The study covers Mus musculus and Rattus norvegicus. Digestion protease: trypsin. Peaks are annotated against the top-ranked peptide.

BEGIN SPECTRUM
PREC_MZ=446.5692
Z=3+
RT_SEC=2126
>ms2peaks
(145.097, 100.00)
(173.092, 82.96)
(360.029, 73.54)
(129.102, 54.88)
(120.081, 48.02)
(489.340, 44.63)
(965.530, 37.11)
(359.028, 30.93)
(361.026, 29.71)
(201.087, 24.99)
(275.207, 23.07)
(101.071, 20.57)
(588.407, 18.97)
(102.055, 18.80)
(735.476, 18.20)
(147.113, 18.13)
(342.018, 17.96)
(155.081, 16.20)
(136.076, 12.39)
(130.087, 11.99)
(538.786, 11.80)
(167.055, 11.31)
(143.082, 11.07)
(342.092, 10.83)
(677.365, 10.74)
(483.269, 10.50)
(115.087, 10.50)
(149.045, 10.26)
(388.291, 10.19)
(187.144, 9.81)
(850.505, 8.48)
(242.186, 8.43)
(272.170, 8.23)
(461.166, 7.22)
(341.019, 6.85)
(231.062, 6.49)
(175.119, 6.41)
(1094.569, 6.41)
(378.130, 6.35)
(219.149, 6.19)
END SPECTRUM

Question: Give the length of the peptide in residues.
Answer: Its length is 12 residues.

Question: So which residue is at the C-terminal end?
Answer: That is lysine (K).

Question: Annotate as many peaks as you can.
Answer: 147.113 -> y(1) +K; 275.207 -> y(2) +K; 388.291 -> y(3) +L; 489.340 -> y(4) +T; 588.407 -> y(5) +V; 735.476 -> y(6) +F; 850.505 -> y(7) +D; 965.530 -> y(8) +N(deam); 483.269 -> y(8)++; 1094.569 -> y(9) +E; 173.092 -> b(2) +TA; 129.102 -> y(1)-H2O; 130.087 -> y(1)-NH3; 538.786 -> y(9)-H2O++; 155.081 -> b(2)-H2O; 145.097 -> a(2); 115.087 -> internal AA-CO; 143.082 -> internal AA; 201.087 -> internal AE; 231.062 -> internal N(deam)D; 242.186 -> internal LK; 378.130 -> internal N(deam)DF; 102.055 -> imm(E); 120.081 -> imm(F)

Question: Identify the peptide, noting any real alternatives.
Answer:
1) TAAEN(deam)DFVTLKK 0.99